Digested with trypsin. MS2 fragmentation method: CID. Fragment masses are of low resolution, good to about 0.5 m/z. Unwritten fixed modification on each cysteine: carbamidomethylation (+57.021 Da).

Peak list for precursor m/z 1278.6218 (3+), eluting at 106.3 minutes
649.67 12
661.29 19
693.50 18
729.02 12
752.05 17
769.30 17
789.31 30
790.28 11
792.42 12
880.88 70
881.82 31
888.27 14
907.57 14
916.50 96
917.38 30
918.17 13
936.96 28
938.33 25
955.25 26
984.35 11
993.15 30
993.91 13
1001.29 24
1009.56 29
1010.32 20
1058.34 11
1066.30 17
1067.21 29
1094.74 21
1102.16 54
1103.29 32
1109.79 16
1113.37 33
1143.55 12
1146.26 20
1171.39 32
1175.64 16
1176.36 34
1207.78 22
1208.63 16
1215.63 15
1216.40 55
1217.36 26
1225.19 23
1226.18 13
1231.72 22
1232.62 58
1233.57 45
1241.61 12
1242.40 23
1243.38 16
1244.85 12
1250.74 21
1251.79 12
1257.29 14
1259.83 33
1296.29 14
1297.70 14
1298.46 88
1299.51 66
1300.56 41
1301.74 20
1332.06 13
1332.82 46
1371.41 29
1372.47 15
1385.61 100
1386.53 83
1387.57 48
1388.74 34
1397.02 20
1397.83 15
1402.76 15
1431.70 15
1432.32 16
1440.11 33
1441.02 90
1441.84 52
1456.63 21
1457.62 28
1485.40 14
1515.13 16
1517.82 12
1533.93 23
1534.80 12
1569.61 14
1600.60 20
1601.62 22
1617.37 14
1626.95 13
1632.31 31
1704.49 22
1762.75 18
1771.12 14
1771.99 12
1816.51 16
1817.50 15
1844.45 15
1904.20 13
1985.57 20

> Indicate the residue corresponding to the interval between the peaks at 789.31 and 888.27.
They sit 98.96 apart, and that matches valine (V) (residue mass 99.07).

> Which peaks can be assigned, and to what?
661.29 (y5) | 693.50 (y12++) | 769.30 (b7) | 789.31 (y6) | 790.28 (y6 isotope) | 880.88 (y16++) | 888.27 (y7) | 916.50 (y17++) | 938.33 (b8-NH3) | 955.25 (b8) | 1009.56 (y19++) | 1066.30 (y20++) | 1102.16 (y21++) | 1146.26 (b21++) | 1171.39 (b10) | 1175.64 (y22++) | 1225.19 (b23++) | 1232.62 (y23++) | 1242.40 (b11) | 1243.38 (b11 isotope) | 1298.46 (y11) | 1299.51 (y11 isotope) | 1332.06 (y25++) | 1385.61 (y12) | 1386.53 (y12 isotope) | 1397.02 (y26++) | 1440.11 (y27++) | 1456.63 (y13) | 1600.60 (y15) | 1601.62 (y15 isotope) | 1844.45 (b34++)

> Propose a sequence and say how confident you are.
ILEDLNAWSEAQNFANSVACGSASPAELVQCLLQK
How sure: 99%

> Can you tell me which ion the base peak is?
It is y12 at m/z 1385.61: the last 12 residues (SPAELVQCLLQK), charge 1+.

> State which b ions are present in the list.
b7, b8, b10, b11, b21, b23 and b34.

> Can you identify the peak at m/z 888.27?
The peak at m/z 888.27 comes from y7, that is, the last 7 residues (VQCLLQK), charge 1+.